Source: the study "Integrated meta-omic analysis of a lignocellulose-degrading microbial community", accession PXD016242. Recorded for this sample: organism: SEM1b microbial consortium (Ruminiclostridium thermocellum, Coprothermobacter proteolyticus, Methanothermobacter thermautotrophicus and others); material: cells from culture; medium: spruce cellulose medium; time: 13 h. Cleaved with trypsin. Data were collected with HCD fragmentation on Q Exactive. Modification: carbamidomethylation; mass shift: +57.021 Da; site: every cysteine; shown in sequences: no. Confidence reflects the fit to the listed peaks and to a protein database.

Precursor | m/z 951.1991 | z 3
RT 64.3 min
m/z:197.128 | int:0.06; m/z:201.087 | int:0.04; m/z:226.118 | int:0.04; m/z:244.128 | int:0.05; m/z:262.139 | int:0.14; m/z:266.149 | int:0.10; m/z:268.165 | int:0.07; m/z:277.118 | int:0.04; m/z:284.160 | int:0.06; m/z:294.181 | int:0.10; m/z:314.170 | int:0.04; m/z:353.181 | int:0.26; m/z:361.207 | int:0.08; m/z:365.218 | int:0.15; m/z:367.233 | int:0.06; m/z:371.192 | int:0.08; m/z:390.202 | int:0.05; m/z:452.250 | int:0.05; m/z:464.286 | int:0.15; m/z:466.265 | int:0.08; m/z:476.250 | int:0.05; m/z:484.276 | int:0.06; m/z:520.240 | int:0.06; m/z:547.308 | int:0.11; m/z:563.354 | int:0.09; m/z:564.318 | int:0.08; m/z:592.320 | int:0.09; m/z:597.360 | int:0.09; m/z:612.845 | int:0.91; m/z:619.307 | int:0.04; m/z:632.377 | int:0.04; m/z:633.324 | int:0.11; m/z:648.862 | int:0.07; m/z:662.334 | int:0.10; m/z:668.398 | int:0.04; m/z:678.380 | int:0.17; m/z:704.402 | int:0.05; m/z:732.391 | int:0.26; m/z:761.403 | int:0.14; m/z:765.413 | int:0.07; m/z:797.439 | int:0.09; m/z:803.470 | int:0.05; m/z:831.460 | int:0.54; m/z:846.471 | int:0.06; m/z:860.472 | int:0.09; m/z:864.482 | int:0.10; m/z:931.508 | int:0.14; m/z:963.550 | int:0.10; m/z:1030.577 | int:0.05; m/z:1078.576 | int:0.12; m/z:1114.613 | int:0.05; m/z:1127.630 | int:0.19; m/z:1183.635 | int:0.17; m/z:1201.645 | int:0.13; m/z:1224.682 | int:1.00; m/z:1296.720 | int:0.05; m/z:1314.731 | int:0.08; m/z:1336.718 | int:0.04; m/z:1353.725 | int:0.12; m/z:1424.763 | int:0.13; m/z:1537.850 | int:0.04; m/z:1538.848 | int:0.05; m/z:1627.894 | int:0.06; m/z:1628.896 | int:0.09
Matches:
- DKFEIVVPSVSILAEPPVAVVDSVVDK [near certain]
Formula: C131H215N29O41
Monoisotopic mass: 2850.5630 Da
Precursor error: +4.4 ppm
Explained intensity: 83%
Bond coverage: 20 of 26
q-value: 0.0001
Protein's organism: Acetivibrio thermocellus
Precursor neutral mass: 2850.575 Da
Fragment matches: 197.13 = VP internal, 201.09 = AE internal, 226.12 = b2-H2O, 244.13 = b2, 262.14 = y2, 266.15 = VPS-H2O internal, 268.17 = PVA internal, 277.12 = FE internal, 284.16 = VPS internal, 294.18 = PPV internal, 314.17 = LAE internal, 361.21 = y3, 365.22 = PPVA internal, 367.23 = PVAV internal, 371.19 = PSVS internal, 390.20 = FEI internal, 464.29 = PPVAV internal, 484.28 = PSVSI internal, 520.24 = b4, 547.31 = y5, 563.35 = PPVAVV internal, 564.32 = y11^2+, 592.32 = b11-H2O^2+, 597.36 = PSVSIL internal, 612.85 = y12^2+, 633.32 = b5, 648.86 = b12-H2O^2+, 662.33 = y6, 704.40 = a6, 732.39 = b6, 761.40 = y7, 803.47 = a7, 831.46 = b7, 860.47 = y8, 931.51 = y9, 1030.58 = y10, 1114.61 = b10, 1127.63 = y11, 1183.64 = b11-H2O, 1201.65 = b11, 1224.68 = y12, 1296.72 = b12-H2O, 1314.73 = b12, 1353.73 = y13, 1424.76 = y14, 1537.85 = y15, 1538.85 = y15 M+1, 1627.89 = b15, 1628.90 = b15 M+1